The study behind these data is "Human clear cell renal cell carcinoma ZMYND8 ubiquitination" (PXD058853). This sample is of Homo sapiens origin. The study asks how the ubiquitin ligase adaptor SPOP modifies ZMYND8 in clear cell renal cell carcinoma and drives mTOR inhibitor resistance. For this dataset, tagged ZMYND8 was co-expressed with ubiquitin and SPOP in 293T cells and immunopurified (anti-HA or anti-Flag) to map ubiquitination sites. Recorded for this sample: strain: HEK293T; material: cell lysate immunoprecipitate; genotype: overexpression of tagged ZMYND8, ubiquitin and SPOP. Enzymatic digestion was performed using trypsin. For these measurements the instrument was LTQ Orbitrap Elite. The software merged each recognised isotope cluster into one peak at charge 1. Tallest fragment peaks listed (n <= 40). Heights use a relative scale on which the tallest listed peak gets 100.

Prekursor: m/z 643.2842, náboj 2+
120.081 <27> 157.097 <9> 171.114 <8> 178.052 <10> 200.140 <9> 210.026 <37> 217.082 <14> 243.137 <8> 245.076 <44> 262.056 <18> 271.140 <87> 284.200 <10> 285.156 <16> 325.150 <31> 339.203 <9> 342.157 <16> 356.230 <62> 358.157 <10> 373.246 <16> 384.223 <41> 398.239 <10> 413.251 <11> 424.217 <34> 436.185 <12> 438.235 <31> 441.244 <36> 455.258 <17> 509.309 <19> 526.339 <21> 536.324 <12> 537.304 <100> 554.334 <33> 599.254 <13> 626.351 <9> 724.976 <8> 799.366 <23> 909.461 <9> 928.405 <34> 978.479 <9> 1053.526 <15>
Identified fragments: 436.19 (y3 +C[Carbamidomethyl]EK); 599.25 (y4 +Y); 799.37 (y6 +SL); 928.41 (y7 +E); 245.08 (b2 +DE); 358.16 (b3 +I); 217.08 (a2)
Candidates, best first:
#1 DEIESLYC[Carbamidomethyl]EK 0.99
Mods: carbamidomethylation on C8; Elemental formula: C54H84N12O22S; Calculated mass: 1284.5544 Da; Precursor mass error: -0.4 ppm; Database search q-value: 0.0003; Protein's organism: Homo sapiens; Order not fixed by the main ion series: D1-E2, S5-L6, C8-K10